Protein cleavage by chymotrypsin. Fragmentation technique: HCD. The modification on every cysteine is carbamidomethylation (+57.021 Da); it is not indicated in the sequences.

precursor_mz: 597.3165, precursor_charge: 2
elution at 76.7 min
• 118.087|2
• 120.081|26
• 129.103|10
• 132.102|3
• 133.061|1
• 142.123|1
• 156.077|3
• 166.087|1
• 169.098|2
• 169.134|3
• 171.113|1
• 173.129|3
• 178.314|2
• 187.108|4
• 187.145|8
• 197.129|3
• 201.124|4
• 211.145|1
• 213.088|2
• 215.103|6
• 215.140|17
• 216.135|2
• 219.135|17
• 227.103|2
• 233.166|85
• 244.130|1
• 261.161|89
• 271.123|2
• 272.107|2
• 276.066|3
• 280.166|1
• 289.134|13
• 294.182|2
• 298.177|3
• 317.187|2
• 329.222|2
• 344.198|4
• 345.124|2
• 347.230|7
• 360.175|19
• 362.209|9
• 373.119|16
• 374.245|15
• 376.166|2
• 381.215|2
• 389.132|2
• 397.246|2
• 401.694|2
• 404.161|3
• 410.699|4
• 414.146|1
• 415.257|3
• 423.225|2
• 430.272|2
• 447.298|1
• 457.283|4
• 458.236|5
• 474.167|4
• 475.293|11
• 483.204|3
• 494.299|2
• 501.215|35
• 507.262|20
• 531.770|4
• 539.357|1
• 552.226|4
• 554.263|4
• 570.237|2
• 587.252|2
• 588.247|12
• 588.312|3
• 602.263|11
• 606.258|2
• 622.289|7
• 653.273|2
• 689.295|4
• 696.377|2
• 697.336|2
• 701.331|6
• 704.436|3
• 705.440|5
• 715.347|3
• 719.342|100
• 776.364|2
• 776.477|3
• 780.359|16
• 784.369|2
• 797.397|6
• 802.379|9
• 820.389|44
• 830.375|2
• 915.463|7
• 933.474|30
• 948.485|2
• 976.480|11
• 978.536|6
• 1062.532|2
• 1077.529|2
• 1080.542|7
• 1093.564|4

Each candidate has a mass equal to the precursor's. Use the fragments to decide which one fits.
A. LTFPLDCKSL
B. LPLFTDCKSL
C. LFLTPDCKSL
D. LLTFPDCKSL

Choice C, LFLTPDCKSL.

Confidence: confident
Ions assigned: y6 at 719.342, b2 at 261.161, a2 at 233.166, y7 at 820.389, int(PDCK) at 501.215, y8 at 933.474, Imm-F at 120.081, y4 at 507.262, y6 2+ at 360.175, int(LT) at 215.140, y2 at 219.135, int(PDC) at 373.119, b3 at 374.245, int(CK) at 289.134, int(PDCKS) at 588.247, b4 at 475.293, y7-H2O at 802.379, int(FLT) at 362.209, int(LT-CO) at 187.145, y8-H2O at 915.463, y9 at 1080.542, y5 at 622.289, y3 at 347.230, y6-H2O at 701.331, y8-H2O 2+ at 458.236, int(FLT-H2O) at 344.198, b4-H2O at 457.283, int(TPDC) at 474.167, y7 2+ at 410.699, b9 2+ at 531.770, y2-H2O at 201.124, parent-H2O 2+ at 588.312, int(LT-H2O) at 197.129, int(DCK) at 404.161, int(DC) at 276.066, y1 at 132.102, y3-H2O at 329.222, b9 at 1062.532, int(PD) at 213.088, int(KS) at 216.135, y7-H2O 2+ at 401.694, int(CKS) at 376.166, a4 at 447.298